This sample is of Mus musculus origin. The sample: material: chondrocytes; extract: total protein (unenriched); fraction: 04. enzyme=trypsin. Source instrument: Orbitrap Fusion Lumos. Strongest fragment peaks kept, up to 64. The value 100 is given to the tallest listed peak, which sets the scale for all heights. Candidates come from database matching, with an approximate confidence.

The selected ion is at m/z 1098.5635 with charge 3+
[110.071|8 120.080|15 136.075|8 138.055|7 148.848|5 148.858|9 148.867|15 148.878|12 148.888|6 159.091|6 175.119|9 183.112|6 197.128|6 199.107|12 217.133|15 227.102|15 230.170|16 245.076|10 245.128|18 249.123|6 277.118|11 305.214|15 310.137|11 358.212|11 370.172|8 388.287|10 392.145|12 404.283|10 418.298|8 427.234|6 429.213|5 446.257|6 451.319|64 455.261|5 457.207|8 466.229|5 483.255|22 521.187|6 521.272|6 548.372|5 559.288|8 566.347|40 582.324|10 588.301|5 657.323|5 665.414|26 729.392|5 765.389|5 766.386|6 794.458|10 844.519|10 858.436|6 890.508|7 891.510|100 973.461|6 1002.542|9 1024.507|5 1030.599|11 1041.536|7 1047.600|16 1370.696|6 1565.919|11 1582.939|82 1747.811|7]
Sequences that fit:
1. ETPFLSNPGTNLVFEDEISALQPEVDK[TMTpro]	high, 90%
Chemical formula: C141[13C]7H230N32[15N]2O50; Explained intensity: 47%; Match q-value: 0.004
Explained peaks: 891.510 (y5), 451.319 (y1), 566.347 (y2), 665.414 (y3), 483.255 (PGTNL internal), 120.080 (imm. F), 305.214 (whole tag), 392.145 (FED internal), 358.212 (PFL internal), 310.137 (b3-H2O), 794.458 (y4), 582.324 (PGTNLV internal), 1002.542 (y6-NH3), 559.288 (PFLSN internal), 457.207 (b4-H2O), 370.172 (NPGT internal), 521.187 (FEDE internal), 446.257 (y5++), 1370.696 (b13), 657.323 (b6-H2O), 588.301 (b5)